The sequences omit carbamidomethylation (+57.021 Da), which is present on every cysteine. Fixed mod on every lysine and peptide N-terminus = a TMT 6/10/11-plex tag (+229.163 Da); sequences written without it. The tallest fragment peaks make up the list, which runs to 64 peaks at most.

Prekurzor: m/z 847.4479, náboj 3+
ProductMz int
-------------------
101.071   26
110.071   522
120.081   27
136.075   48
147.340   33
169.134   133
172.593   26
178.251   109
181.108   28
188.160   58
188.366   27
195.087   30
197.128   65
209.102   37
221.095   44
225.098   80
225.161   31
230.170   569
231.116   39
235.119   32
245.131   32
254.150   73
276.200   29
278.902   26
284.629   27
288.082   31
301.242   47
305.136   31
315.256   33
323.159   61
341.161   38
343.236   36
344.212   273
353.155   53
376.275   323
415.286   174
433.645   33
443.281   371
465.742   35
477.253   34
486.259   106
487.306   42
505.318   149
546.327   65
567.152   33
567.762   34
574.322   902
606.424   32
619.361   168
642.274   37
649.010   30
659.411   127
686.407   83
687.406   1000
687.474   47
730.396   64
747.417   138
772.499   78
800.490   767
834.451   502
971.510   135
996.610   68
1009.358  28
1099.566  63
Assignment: NVMLLPVGSADDGAHSQNEK - 99%
Modified residues: only the fixed ones
Molecular formula: C102[13C]8H180N28[15N]2O36S
Precursor error: +4.4 ppm
Share of listed intensity explained: 86%
Backbone bonds with an ion: 13 of 19
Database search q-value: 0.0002
Taxon: Homo sapiens
Neutral mass: 2539.322 Da
Identified fragments: y1 +K = 376.275; y2 +E = 505.318; y3 +N = 619.361; y4 +Q = 747.417; y5 +S = 834.451; y6 +H = 971.510; y6++ = 486.259; y8 +GA = 1099.566; b1 +N = 344.212; b2 +V = 443.281; b3 +M = 574.322; b4 +L = 687.406; b5 +L = 800.490; b7 +PV = 996.610; y2-H2O = 487.306; y4-NH3 = 730.396; y6-H2O++ = 477.253; a2 = 415.286; a3 = 546.327; a4 = 659.411; a5 = 772.499; internal PV-CO = 169.134; internal AH-CO = 181.108; internal PV = 197.128; internal AH = 209.102; internal HS = 225.098; internal VM = 231.116; internal ML = 245.131; internal PVG = 254.150; internal DDG = 288.082; internal HSQ = 353.155; Q immonium = 101.071; H immonium = 110.071; tag ion = 230.170

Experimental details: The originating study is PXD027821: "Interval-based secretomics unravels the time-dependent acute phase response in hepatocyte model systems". Sample from Homo sapiens. The study measures time-resolved protein secretion of the hepatocyte cell lines HepG2 and HepaRG after acute-phase stimulation with IL1b or IL6, using short serum-free collection windows over several days. It also tests ADAM and matrix metalloprotease inhibitors, such as TAPI-0, for their effect on cell surface shedding. Samples were multiplexed with TMT labels. Experimental condition: material: secretome (cell culture supernatant). Cleavage enzyme: trypsin. Instrument: Q Exactive.